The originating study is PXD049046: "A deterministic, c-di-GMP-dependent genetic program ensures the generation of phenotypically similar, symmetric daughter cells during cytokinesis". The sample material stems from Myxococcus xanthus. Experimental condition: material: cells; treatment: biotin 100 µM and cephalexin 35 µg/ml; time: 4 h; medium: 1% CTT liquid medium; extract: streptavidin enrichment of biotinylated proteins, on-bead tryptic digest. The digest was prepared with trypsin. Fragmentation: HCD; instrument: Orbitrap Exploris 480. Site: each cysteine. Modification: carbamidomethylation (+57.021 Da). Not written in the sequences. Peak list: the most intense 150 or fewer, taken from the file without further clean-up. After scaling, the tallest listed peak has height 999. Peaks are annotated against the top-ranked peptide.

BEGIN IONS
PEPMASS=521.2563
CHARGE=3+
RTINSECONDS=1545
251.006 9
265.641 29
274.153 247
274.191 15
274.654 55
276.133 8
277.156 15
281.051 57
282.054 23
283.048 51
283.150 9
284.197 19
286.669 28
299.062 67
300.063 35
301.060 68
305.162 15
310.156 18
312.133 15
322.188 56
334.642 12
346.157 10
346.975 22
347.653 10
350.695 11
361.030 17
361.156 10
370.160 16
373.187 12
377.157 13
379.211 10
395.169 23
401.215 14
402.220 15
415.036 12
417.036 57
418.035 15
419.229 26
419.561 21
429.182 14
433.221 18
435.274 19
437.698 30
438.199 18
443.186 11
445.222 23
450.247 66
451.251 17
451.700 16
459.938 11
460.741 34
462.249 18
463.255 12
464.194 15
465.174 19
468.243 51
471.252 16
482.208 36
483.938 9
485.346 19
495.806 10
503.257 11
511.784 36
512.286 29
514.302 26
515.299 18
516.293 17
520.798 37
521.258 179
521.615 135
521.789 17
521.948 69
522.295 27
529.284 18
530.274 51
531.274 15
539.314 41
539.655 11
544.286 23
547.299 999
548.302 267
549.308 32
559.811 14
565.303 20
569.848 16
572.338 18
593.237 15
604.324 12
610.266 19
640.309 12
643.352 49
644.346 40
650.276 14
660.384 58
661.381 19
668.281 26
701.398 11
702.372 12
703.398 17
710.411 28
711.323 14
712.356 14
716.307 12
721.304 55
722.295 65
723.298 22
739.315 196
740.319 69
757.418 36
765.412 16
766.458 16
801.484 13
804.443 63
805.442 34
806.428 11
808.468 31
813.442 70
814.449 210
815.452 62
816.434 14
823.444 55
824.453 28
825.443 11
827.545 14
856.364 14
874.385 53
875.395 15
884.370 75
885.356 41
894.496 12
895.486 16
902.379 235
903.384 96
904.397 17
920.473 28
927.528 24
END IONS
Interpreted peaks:
y2	322.188
y3	450.247
y4	547.299
y4++	274.153
y5	660.384
y6	823.444
b3	395.169
b5	668.281
b5++	334.642
b6	739.315
b6++	370.160
b7	902.379
b7++	451.700
y2-NH3	305.162
y3-NH3	433.221
y4-NH3	530.274
y4-NH3++	265.641
y5-NH3	643.352
y6-NH3	806.428
b3-H2O	377.157
b4-H2O	464.194
b4-NH3	465.174
b5-H2O	650.276
b6-H2O	721.304
b6-NH3	722.295
b6-H2O++	361.156
b7-H2O	884.370
b7-NH3	885.356
b7-NH3++	443.186
a6	711.323
a7	874.385
p+++	521.258
int(QF)	276.133
int(YI)	277.156
int(PQF)	373.187
y4++ isotope	274.654
y3 isotope	451.251
y4-NH3 isotope	531.274
y4 isotope	548.302
y4 2nd isotope	549.308
b6-NH3 isotope	723.298
b6 isotope	740.319
y6 isotope	824.453
a7 isotope	875.395
b7 isotope	903.384
Sequence: QEHSWAYIPQFR
Estimated confidence: near certain
Modified residues: none
Formula: C73H100N20O19
Theoretical neutral mass: 1560.7474 Da
Intensity explained: 58%
Bonds covered: 7 of 11
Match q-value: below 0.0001
Neutral mass: 1560.747 Da
Stretches of unproven order: Q1-H3, S4-W5, F11-R12